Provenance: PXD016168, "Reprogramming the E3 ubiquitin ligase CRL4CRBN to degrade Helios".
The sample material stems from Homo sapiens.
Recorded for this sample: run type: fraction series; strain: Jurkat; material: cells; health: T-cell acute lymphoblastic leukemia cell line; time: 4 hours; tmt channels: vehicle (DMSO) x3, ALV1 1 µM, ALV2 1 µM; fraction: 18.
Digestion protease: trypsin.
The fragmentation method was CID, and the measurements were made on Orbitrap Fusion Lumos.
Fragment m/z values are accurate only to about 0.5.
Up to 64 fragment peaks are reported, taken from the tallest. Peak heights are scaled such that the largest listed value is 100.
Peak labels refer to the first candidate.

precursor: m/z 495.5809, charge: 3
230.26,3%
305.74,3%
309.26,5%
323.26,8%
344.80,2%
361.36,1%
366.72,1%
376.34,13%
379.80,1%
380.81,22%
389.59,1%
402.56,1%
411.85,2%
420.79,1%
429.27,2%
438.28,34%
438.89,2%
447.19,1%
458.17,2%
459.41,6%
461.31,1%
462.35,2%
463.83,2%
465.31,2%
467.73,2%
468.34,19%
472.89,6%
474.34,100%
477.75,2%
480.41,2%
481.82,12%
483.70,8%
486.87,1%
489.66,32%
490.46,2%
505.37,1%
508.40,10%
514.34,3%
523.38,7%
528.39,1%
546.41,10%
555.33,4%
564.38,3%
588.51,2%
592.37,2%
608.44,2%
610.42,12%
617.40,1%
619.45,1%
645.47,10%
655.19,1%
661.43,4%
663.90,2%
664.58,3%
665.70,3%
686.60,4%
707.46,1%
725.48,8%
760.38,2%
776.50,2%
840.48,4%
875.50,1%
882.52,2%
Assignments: [(376.34, "y1"), (523.38, "y2"), (610.42, "y3"), (305.74, "y3^2"), (725.48, "y4"), (840.48, "y5"), (508.40, "b2"), (645.47, "b3"), (323.26, "b3^2"), (380.81, "b4^2"), (438.28, "b5^2"), (481.82, "b6^2"), (555.33, "b7^2"), (429.27, "b5-H2O^2"), (546.41, "b7-H2O^2")]
Match: [TMT6plex]-MFHDDSM[Oxidation]K[TMT6plex], confident, 99%
Mods: a TMT 6/10/11-plex tag on the N-terminus, oxidation on M7 and a TMT 6/10/11-plex tag on K8 | Theoretical neutral mass: 1483.7205 Da | Precursor mass error: +0.2 ppm | Share of listed intensity explained: 38% | Bond coverage: 6 of 7 | From protein: Chromatin assembly factor 1 subunit B (CHAF1B, Q13112) | Taxon: Homo sapiens | Measured neutral mass: 1483.721 Da | Order taken from the database: M1-F2